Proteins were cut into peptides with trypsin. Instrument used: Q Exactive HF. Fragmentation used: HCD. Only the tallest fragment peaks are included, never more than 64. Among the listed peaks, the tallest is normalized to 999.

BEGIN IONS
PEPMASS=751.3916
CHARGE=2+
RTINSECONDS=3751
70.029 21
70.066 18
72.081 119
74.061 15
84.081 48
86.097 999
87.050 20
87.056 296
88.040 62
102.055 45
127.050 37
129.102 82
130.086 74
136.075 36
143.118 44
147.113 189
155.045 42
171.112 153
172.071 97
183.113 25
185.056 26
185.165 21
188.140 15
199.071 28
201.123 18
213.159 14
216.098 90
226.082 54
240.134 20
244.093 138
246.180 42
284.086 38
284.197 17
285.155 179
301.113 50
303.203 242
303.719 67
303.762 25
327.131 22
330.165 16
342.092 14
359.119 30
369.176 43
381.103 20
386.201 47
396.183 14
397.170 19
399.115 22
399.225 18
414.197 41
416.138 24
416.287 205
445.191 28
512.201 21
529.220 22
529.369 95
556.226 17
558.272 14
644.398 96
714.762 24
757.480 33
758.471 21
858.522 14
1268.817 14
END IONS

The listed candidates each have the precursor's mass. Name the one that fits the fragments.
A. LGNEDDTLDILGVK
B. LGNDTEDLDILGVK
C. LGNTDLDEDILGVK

Choice A, LGNEDDTLDILGVK. Looking at matched b and y ions, we get 12 for A, 9 for B and 9 for C.

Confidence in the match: 0.99
Assigned peaks:
| m/z | ion |
|---|---|
| 72.081 | imm. V |
| 74.061 | imm. T |
| 84.081 | imm. K-NH3 |
| 86.097 | imm. L/I |
| 87.056 | imm. N |
| 88.040 | imm. D |
| 102.055 | imm. E |
| 129.102 | y1-H2O |
| 130.086 | y1-NH3 |
| 143.118 | a2 |
| 147.113 | y1 |
| 171.112 | b2 |
| 172.071 | internal GN |
| 216.098 | internal NE-CO |
| 226.082 | internal NE-H2O |
| 244.093 | internal NE |
| 246.180 | y2 |
| 284.197 | internal ILG |
| 285.155 | b3 |
| 301.113 | internal GNE |
| 303.203 | y3 |
| 330.165 | internal DTL |
| 359.119 | internal NED |
| 386.201 | a4 |
| 396.183 | b4-H2O |
| 397.170 | b4-NH3 |
| 399.225 | internal DILG |
| 414.197 | b4 |
| 416.138 | internal GNED |
| 416.287 | y4 |
| 445.191 | internal DDTL |
| 512.201 | b5-NH3 |
| 529.220 | b5 |
| 529.369 | y5 |
| 644.398 | y6 |
| 757.480 | y7 |
| 858.522 | y8 |